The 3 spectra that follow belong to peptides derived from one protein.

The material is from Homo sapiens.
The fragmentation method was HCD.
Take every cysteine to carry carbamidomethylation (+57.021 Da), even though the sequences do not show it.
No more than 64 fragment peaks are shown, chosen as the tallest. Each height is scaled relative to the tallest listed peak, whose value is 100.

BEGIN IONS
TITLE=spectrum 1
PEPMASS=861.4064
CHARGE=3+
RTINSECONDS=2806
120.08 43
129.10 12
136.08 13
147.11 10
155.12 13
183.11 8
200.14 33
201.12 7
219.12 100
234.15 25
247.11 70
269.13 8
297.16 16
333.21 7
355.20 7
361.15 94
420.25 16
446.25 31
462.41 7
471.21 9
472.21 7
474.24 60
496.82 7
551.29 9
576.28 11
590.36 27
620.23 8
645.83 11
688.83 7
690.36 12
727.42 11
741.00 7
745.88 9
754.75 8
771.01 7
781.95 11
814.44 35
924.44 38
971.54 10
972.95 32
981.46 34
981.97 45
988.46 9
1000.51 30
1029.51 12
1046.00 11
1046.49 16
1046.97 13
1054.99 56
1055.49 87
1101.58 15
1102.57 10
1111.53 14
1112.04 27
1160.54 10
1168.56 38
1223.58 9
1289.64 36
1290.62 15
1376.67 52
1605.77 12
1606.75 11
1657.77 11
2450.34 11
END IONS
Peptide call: M[+15.9949]VNIFNGDADLSGMTWSHGLSVSK, probability 0.99
Assignments: 120.08 -> immonium F, 129.10 -> y1-H2O, 147.11 -> y1, 183.11 -> b2-CH4SO, 201.12 -> int(LS), 219.12 -> a2, 234.15 -> y2, 247.11 -> b2, 297.16 -> b3-CH4SO, 333.21 -> y3, 355.20 -> y7-H2O++, 361.15 -> b3, 420.25 -> y4, 446.25 -> a4, 474.24 -> b4, 551.29 -> y10++, 590.36 -> y6, 688.83 -> y13++, 727.42 -> y7, 814.44 -> y8, 924.44 -> y18++, 972.95 -> y19-NH3++, 981.46 -> y19++, 981.97 -> y19++ 13C, 1000.51 -> y9, 1046.00 -> y20-H2O++, 1046.49 -> y20-NH3++, 1054.99 -> y20++, 1055.49 -> y20++ 13C, 1101.58 -> y10, 1111.53 -> y21++, 1112.04 -> y21++ 13C, 1168.56 -> y22++, 1289.64 -> y12, 1376.67 -> y13, 1657.77 -> y16-H2O

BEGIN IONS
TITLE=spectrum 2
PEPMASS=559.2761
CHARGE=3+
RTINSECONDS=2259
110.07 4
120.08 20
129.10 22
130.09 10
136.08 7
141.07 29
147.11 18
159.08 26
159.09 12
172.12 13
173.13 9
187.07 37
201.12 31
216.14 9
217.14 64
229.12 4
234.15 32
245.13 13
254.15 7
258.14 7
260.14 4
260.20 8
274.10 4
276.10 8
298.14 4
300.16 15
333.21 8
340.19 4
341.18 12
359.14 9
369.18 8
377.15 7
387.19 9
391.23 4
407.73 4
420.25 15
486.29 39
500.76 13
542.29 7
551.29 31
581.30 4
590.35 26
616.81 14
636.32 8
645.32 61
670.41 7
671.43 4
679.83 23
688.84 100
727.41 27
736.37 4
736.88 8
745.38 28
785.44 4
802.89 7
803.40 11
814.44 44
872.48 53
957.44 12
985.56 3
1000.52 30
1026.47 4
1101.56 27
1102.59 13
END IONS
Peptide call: ADLSGMTWSHGLSVSK, probability 0.99
Assignments: 110.07 -> immonium H, 129.10 -> y1-H2O, 130.09 -> y1-NH3, 147.11 -> y1, 159.08 -> a2, 159.09 -> immonium W, 173.13 -> int(LS-CO), 187.07 -> b2, 201.12 -> int(LS), 216.14 -> y2-H2O, 229.12 -> int(DL), 234.15 -> y2, 258.14 -> int(LSG), 276.10 -> int(SGM), 300.16 -> b3, 333.21 -> y3, 369.18 -> b4-H2O, 377.15 -> int(SGMT), 387.19 -> b4, 407.73 -> y8++, 420.25 -> y4, 500.76 -> y9++, 542.29 -> y10-H2O++, 551.29 -> y10++, 590.35 -> y6, 616.81 -> y11++, 636.32 -> y12-H2O++, 645.32 -> y12++, 679.83 -> y13-H2O++, 688.84 -> y13++, 727.41 -> y7, 736.37 -> y14-H2O++, 745.38 -> y14++, 802.89 -> y15++, 803.40 -> y15++ 13C, 814.44 -> y8, 1000.52 -> y9, 1101.56 -> y10

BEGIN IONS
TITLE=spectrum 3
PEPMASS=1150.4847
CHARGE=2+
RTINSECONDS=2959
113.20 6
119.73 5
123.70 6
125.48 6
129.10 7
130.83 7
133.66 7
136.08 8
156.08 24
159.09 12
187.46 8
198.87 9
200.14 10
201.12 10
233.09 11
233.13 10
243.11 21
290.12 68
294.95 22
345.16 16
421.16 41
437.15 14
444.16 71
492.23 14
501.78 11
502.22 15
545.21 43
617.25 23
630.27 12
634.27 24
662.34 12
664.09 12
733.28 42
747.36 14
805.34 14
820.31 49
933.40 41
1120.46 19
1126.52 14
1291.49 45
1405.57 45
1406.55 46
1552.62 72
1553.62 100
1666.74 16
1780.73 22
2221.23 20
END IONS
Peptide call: TMGMVNIFNGDADLSGM[+15.9949]TWSH, probability 0.90
Assignments: 156.08 -> y1, 159.09 -> immonium W, 201.12 -> int(LS), 233.09 -> b2, 243.11 -> y2, 290.12 -> b3, 345.16 -> int(MVN), 421.16 -> b4, 502.22 -> b5-H2O, 617.25 -> b6-NH3, 634.27 -> b6, 747.36 -> b7, 1120.46 -> y10, 1406.55 -> y13, 1553.62 -> y14, 1666.74 -> y15, 1780.73 -> y16

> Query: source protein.
Serpin B4 (SERPINB4, P48594).

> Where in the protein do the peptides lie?
TMGMVNIFNGDADLSGMTWSH (301-321), MVNIFNGDADLSGMTWSHGLSVSK (304-327), ADLSGMTWSHGLSVSK (312-327).

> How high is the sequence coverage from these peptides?
In residues: 27 of 390, or 7%.